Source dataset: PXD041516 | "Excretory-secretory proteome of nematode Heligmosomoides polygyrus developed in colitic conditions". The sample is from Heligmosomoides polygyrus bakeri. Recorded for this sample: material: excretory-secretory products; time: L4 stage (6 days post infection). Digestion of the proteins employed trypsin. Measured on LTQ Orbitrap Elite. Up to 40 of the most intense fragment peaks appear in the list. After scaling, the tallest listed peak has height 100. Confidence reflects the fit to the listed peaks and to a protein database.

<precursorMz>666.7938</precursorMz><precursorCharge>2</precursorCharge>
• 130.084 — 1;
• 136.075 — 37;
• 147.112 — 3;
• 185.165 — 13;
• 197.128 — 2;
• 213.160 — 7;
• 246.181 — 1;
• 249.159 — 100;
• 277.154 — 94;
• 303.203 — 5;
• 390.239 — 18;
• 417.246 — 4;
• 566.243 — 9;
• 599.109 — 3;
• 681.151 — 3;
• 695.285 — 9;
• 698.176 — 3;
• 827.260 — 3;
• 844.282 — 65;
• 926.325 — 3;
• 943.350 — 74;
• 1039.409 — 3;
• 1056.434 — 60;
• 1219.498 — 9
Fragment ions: 147.112 = y(1) | 246.181 = y(2) | 303.203 = y(3) | 417.246 = y(4) | 566.243 = y(5) | 695.285 = y(6) | 844.282 = y(7) | 943.350 = y(8) | 1056.434 = y(9) | 1219.498 = y(10) | 277.154 = b(2) | 390.239 = b(3) | 827.260 = y(7)-NH3 | 926.325 = y(8)-NH3 | 1039.409 = y(9)-NH3 | 249.159 = a(2) | 185.165 = int(IV-CO) | 213.160 = int(IV) | 136.075 = immonium Y
Interpretation: LYIVC(mmts)EC(mmts)NGVK
Posterior probability: 0.99
Close rivals: nothing close
Elemental formula: C56H93N13O16S4
Calculated monoisotopic mass: 1331.5746 Da
Mass error: -1.2 ppm
Matched intensity: 98%
Bonds covered: 10 of 10
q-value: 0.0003
Order taken from the database: none